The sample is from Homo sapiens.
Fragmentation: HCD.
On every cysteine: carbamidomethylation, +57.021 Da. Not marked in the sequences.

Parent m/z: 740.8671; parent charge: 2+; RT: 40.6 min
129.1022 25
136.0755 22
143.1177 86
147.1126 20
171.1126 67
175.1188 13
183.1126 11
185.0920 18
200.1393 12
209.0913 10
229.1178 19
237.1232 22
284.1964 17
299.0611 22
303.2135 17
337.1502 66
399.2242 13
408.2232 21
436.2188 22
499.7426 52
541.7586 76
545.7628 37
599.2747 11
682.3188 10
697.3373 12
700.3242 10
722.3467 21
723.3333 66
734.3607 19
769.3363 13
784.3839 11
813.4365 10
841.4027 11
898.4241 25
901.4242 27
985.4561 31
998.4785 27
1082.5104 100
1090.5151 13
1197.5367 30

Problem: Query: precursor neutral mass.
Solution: 1479.720 Da, found by subtracting 1.00728 from the m/z and multiplying the difference by 2.

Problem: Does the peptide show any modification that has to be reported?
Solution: Yes, the peptide carries deamidation on N4.

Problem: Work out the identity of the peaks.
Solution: 147.1126 is y1 +K, 841.4027 is y8, 898.4241 is y9 +G, 985.4561 is y10 +S, 1082.5104 is y11 +P, 541.7586 is y11^2, 1197.5367 is y12 +N[+0.9840], 599.2747 is y12^2, 171.1126 is b2 +GI, 284.1964 is b3 +I, 399.2242 is b4 +N[+0.9840], 784.3839 is b9, 129.1022 is y1-H2O, 143.1177 is a2, 185.0920 is internal PS, 229.1178 is internal IN[+0.9840], 136.0755 is Imm-Y

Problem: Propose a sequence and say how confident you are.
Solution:
- GIIN[+0.9840]PSGGSTSYAQK (prob. 0.99)